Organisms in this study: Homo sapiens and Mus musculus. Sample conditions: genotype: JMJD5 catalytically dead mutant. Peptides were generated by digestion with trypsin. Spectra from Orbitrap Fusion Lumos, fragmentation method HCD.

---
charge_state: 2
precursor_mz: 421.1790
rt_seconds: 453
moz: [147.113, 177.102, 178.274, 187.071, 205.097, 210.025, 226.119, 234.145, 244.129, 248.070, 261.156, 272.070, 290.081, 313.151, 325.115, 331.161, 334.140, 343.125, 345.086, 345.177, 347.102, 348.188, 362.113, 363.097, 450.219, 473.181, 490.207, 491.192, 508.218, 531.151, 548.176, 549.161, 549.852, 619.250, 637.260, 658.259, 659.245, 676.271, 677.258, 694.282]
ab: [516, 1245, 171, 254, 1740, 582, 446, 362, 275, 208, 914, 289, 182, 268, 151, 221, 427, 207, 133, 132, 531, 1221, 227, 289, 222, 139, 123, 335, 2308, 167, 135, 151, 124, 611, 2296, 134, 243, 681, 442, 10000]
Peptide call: FGEC[Carbamidomethyl]SNK
Estimated confidence: almost certain, 99%
Mods: carbamidomethylation on C4 | Monoisotopic mass: 840.3436 Da | Precursor mass error: -0.2 ppm | Intensity explained: 86% | Residues the ladder does not order: none
Peak assignments: 147.113 (y1); 261.156 (y2); 348.188 (y3); 508.218 (y4); 637.260 (y5); 694.282 (y6); 205.097 (b2); 334.140 (b3); 244.129 (y2-NH3); 331.161 (y3-NH3); 490.207 (y4-H2O); 491.192 (y4-NH3); 619.250 (y5-H2O); 676.271 (y6-H2O); 677.258 (y6-NH3); 177.102 (a2); 187.071 (internal-GE); 248.070 (internal-C[Carbamidomethyl]S); 272.070 (internal-EC[Carbamidomethyl]-H2O); 290.081 (internal-EC[Carbamidomethyl]); 347.102 (internal-GEC[Carbamidomethyl]); 362.113 (internal-C[Carbamidomethyl]SN)